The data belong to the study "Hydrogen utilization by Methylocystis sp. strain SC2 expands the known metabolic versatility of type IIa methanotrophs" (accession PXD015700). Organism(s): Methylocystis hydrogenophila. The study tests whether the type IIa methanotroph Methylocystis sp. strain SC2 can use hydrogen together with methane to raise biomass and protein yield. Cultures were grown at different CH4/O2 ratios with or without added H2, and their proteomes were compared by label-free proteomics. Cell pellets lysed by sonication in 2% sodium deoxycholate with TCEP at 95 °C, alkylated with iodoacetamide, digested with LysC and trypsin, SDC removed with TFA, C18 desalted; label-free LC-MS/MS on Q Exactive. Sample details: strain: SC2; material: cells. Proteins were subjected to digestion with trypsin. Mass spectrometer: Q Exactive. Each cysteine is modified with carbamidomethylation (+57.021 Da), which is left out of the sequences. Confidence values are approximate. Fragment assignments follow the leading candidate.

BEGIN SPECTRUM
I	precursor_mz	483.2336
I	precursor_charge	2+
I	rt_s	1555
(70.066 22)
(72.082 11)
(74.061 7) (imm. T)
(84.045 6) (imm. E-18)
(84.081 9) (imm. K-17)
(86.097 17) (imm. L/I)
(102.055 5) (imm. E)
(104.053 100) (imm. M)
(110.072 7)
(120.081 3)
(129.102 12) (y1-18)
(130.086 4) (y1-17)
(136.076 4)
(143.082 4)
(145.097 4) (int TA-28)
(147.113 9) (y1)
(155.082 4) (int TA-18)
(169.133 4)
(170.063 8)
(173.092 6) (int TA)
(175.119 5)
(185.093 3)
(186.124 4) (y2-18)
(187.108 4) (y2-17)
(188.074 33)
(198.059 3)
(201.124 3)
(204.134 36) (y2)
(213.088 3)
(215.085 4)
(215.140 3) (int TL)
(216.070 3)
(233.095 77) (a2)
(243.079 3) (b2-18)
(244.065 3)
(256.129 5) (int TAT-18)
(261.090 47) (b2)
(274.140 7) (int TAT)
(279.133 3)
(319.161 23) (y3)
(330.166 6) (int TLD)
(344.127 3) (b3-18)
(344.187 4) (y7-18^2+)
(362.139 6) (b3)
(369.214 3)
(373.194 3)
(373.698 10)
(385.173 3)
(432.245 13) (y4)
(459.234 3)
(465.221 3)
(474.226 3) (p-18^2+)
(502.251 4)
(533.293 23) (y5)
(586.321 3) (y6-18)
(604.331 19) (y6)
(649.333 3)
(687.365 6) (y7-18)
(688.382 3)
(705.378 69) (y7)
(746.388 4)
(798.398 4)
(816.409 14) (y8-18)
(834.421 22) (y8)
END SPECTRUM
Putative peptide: METATLDGK, very strong, 99%
Formula: C39H68N10O16S; Calculated mass: 964.4535 Da; Share of listed intensity explained: 78%; Cleavages seen: 8 of 8; Observed mass: 964.453 Da; Order not fixed by the main ion series: none